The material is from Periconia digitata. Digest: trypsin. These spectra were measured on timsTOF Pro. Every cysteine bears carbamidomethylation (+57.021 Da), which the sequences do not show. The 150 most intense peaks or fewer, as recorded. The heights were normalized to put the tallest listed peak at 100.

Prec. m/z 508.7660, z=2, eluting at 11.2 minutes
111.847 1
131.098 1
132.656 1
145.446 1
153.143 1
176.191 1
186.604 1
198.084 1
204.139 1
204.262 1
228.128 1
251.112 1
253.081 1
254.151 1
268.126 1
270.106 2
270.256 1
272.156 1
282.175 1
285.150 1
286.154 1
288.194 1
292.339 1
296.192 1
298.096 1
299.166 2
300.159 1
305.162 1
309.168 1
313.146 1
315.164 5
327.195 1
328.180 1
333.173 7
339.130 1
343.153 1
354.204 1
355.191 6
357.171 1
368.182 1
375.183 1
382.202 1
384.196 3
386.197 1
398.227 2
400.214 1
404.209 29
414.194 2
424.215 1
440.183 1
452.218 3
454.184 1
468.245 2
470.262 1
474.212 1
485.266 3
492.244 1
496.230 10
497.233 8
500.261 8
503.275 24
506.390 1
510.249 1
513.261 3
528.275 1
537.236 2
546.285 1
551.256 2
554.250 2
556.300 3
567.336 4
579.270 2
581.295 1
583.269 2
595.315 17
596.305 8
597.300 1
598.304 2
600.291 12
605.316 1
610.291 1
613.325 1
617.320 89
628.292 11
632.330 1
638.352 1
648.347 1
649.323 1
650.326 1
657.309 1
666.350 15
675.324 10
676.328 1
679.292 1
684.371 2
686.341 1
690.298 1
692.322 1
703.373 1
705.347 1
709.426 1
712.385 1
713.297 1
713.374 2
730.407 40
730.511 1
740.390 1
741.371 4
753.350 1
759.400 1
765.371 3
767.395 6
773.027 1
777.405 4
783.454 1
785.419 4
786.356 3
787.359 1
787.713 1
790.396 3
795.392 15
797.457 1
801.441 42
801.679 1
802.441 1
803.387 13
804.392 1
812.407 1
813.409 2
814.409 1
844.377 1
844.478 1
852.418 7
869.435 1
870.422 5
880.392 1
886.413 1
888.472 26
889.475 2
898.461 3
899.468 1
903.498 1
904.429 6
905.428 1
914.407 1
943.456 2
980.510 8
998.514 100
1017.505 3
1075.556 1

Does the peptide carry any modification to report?
Negative.

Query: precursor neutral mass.
By the relation M = (m/z − 1.00728) × 2, M is 1015.517 Da.

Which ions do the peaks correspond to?
| m/z | ion |
|---|---|
| 198.084 | b(2)-H2O |
| 270.106 | b(3)-NH3 |
| 272.156 | internal SAI |
| 300.159 | y(6)-H2O++ |
| 309.168 | y(6)++ |
| 315.164 | y(3)-H2O |
| 333.173 | y(3) |
| 357.171 | internal VAEG |
| 382.202 | b(4)-H2O |
| 386.197 | y(4)-H2O |
| 400.214 | b(4) |
| 404.209 | y(4) |
| 414.194 | internal NVAE |
| 485.266 | y(5)-H2O |
| 500.261 | precursor-NH3++ |
| 503.275 | y(5) |
| 595.315 | b(6)-H2O |
| 596.305 | b(6)-NH3 |
| 600.291 | y(6)-NH3 |
| 613.325 | b(6) |
| 617.320 | y(6) |
| 666.350 | b(7)-H2O |
| 684.371 | b(7) |
| 712.385 | y(7)-H2O |
| 713.374 | y(7)-NH3 |
| 730.407 | y(7) |
| 795.392 | b(8)-H2O |
| 801.441 | y(8) |
| 802.441 | y(8) iso1 |
| 813.409 | b(8) |
| 814.409 | b(8) iso1 |
| 852.418 | b(9)-H2O |
| 870.422 | b(9) |
| 888.472 | y(9) |
| 889.475 | y(9) iso1 |

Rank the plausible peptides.
QSAINVAEGK (99%)
Further peaks fit a co-eluting peptide: LTQEEIER [z=2] - y(4) 546.285, y(5) 675.324, y(6) 803.387, y(7) 904.429